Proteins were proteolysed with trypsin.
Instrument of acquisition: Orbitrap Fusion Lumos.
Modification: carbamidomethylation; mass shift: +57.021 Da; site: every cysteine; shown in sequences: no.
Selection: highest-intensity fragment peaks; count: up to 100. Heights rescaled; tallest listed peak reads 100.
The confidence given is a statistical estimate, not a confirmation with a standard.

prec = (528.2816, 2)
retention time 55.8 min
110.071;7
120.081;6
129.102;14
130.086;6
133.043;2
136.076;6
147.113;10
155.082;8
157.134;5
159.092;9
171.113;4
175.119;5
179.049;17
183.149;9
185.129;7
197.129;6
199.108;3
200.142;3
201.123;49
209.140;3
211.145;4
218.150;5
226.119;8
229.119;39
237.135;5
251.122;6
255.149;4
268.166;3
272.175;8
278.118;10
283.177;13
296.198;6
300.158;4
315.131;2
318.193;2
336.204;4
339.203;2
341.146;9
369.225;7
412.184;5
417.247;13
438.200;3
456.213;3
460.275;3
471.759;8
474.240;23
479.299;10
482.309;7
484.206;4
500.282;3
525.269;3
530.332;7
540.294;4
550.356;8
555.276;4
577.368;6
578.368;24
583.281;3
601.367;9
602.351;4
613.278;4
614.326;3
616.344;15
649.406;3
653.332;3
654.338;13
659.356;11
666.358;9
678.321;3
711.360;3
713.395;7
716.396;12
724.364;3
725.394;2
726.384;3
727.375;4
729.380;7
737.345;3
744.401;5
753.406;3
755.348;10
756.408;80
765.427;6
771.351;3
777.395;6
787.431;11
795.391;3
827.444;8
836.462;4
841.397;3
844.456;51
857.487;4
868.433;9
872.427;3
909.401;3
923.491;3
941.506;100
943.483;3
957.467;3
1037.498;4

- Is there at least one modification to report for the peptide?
  Modifications to report: none.

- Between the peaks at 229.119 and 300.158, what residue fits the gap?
  A gap of 71.039 fits alanine (A), residue mass 71.037.

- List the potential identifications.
  DLAPGKPVVC
Confidence in the match: almost certain, 98%
Runners-up: none

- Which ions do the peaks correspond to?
  133.043 -> imm C(cam), 179.049 -> y1, 201.123 -> a2, 226.119 -> internal APG, 229.119 -> b2, 278.118 -> y2, 283.177 -> internal PGK, 296.198 -> internal PVV, 300.158 -> b3, 339.203 -> internal LAPG, 474.240 -> y4, 479.299 -> internal PGKPV, 578.368 -> internal PGKPVV, 659.356 -> y6, 756.408 -> y7, 827.444 -> y8

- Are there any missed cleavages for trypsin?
  None.

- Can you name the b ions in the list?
  b2 and b3.

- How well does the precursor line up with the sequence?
  Compared with the calculated m/z (528.2813), the error amounts to +0.5 ppm.

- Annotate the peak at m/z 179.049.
  You are looking at y1 at m/z 179.049, which corresponds to the last residue (C), charge 1+.